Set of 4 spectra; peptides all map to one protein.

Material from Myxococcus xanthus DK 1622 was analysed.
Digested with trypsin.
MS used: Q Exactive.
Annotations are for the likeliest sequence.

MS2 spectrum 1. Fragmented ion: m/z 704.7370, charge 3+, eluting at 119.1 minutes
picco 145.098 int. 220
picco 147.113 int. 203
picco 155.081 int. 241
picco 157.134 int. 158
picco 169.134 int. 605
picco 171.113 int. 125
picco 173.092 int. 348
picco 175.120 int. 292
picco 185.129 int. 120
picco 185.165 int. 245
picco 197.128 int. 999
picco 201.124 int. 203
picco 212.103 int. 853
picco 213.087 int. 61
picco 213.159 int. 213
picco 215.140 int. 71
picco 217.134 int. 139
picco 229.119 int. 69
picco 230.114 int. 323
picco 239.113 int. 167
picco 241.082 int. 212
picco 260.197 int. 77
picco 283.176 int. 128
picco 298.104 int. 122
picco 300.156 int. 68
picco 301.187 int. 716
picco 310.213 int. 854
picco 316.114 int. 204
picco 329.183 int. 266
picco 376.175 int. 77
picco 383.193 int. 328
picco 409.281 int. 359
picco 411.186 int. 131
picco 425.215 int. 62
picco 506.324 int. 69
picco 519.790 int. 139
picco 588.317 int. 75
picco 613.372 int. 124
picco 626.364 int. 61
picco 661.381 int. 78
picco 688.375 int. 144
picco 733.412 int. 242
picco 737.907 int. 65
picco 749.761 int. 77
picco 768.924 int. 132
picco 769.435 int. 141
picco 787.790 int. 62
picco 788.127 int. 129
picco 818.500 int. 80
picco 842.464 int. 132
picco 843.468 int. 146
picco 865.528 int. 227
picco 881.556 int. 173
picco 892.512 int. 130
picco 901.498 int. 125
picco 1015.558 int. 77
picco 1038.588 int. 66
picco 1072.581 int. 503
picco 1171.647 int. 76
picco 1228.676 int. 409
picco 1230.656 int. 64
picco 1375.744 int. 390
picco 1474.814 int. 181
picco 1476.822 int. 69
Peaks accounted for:
ion	m/z
y1 +K	147.113
y2 +L	260.197
y9	1015.558
y10 +G	1072.581
y11 +V	1171.647
y13 +FG	1375.744
y13^2	688.375
y14 +V	1474.814
y14^2	737.907
y17^2 +PVI	892.512
b2 +AT	173.092
b3 +G	230.114
b4 +V	329.183
b13	1228.676
b2-18	155.081
b3-18	212.103
a2	145.098
a4	301.187
int(PVI)	310.213
int(VPVI)	409.281
int(SSHL)	425.215
int(PVIVFG)	613.372
Possible identities:
* ATGVPVIVFGVGMSSHLSLLK, very strong

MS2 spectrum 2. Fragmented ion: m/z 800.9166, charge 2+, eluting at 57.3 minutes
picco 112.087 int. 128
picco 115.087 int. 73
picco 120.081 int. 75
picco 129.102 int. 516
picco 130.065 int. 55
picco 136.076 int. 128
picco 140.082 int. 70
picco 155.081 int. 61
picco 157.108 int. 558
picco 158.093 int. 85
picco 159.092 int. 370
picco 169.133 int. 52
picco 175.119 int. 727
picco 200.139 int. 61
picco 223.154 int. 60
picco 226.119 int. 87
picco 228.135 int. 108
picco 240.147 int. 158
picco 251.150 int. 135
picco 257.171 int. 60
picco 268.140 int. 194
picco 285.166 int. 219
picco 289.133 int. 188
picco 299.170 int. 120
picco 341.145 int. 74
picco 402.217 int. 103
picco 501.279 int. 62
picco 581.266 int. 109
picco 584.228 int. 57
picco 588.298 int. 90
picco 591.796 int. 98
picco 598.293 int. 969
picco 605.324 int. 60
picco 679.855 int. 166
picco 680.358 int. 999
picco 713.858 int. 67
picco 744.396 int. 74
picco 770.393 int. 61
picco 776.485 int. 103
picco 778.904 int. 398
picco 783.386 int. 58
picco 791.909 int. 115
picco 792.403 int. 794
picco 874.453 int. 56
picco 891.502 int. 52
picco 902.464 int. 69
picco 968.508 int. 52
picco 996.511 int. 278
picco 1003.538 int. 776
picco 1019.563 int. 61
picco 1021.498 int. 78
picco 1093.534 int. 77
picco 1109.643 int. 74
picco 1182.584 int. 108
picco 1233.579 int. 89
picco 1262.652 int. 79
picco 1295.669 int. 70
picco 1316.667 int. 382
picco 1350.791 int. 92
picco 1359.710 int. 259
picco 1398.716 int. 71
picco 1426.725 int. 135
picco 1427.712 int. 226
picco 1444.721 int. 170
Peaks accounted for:
ion	m/z
y1 +R	175.119
y4 +WLM	605.324
y8	1003.538
y11 +PTD	1316.667
y12 +Q	1444.721
b2 +RQ	285.166
b5 +PTD	598.293
b9	996.511
b10 +W	1182.584
b10^2	591.796
b11 +L	1295.669
b12 +M	1426.725
b12^2	713.858
y1-18	157.108
y1-17	158.093
y2-17	289.133
y3-17	402.217
y4-17	588.298
y12-17	1427.712
b2-17	268.140
b5-17	581.266
a2	257.171
a9	968.508
a12	1398.716
prec-18^2	791.909
prec-17^2	792.403
int(QP)	226.119
imm. R-17	112.087
imm. W	159.092
Possible identities:
* RQPTDTTPVWLMR, very strong

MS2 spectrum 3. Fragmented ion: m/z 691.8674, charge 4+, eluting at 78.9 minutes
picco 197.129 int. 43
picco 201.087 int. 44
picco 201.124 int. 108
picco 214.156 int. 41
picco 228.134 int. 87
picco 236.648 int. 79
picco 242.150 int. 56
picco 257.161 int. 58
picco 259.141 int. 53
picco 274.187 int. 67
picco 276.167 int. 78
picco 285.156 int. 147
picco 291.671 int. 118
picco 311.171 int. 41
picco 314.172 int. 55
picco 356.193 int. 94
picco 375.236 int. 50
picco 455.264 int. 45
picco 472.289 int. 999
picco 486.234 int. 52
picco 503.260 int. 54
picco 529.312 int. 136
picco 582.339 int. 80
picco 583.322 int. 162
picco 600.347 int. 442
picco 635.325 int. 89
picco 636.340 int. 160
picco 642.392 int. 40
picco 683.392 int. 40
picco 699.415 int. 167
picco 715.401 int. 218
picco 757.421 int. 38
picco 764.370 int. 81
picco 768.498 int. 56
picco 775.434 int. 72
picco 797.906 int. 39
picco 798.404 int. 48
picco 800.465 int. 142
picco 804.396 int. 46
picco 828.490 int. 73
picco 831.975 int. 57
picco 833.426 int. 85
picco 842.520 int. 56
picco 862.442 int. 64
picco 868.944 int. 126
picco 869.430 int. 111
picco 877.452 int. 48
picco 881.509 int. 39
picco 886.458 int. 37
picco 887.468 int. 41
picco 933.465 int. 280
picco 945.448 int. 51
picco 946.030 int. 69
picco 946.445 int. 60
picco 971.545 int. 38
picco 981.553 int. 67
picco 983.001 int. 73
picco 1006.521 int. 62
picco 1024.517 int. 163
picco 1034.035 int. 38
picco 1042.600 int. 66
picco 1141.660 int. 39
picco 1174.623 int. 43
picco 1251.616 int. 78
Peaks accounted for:
ion	m/z
y2 +TR	276.167
y3 +V	375.236
y4 +P	472.289
y4^2	236.648
y5 +Q	600.347
y6 +V	699.415
y7 +T	800.465
b3 +GNI	285.156
b4 +A	356.193
b5 +F	503.260
b11^2	635.325
b14^2 +PDL	797.906
b15^2 +A	833.426
b16^2 +A	868.944
b17^2 +E	933.465
b18^2 +V	983.001
y2-17	259.141
y4-17	455.264
y4-17^2	228.134
y5-18	582.339
y5-17	583.322
y5-18^2	291.671
b5-17	486.234
b19-18^2	1024.517
a3	257.161
int(PV)	197.129
int(AE)	201.087
int(VT)	201.124
b14^2 isotope	798.404
Possible identities:
* GNIAFLDLC(+57.02)KHPDLAAEVTVQPVTR, very strong

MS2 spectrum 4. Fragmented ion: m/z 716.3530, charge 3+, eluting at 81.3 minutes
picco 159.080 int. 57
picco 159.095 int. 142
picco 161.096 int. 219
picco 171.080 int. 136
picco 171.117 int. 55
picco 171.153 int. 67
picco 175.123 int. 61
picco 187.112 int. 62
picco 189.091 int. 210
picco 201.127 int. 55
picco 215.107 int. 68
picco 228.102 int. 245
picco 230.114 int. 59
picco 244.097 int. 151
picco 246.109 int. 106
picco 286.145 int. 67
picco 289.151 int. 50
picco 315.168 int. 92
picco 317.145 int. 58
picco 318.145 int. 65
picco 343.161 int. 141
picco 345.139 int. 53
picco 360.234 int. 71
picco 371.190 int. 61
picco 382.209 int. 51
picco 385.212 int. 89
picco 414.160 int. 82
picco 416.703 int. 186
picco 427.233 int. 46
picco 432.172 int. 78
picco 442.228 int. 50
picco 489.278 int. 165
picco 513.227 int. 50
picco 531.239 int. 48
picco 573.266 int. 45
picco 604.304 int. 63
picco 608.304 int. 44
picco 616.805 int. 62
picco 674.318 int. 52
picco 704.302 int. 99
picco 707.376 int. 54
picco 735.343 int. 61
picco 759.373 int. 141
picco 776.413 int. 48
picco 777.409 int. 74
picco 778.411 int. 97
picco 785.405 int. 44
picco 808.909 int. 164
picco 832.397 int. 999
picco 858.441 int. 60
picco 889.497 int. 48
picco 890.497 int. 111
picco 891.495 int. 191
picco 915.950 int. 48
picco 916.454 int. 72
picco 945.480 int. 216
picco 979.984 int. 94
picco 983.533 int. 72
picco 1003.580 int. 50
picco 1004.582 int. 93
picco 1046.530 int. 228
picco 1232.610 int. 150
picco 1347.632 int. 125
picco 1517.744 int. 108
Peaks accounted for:
ion	m/z
y3 +GRK	360.234
y4 +E	489.278
y5 +D	604.304
y6 +M	735.343
y7 +P	832.397
y7^2	416.703
y8 +L	945.480
y9 +T	1046.530
y10 +W	1232.610
y10^2	616.805
y11 +D	1347.632
y11^2	674.318
y13 +GL	1517.744
y13^2	759.373
y14^2 +V	808.909
y15^2 +V	858.441
y16^2 +D	915.950
y18^2 +GA	979.984
b3 +STG	246.109
b4 +A	317.145
b5 +D	432.172
b6 +V	531.239
b5-18	414.160
b6-18	513.227
a4	289.151
int(TGA)	230.114
int(GADV)	343.161
int(TGAD)	345.139
int(DVVG)	371.190
y16^2 isotope	916.454
Possible identities:
* STGADVVGLDWTLPMDEGRK, very strong

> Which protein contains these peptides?
Uroporphyrinogen decarboxylase (hemE, Q1D1F0).

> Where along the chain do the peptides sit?
RQPTDTTPVWLMR (11-23), GNIAFLDLCKHPDLAAEVTVQPVTR (37-61), ATGVPVIVFGVGMSSHLSLLK (230-250), STGADVVGLDWTLPMDEGRK (251-270).

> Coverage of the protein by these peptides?
They cover 79 of 348 residues (23%).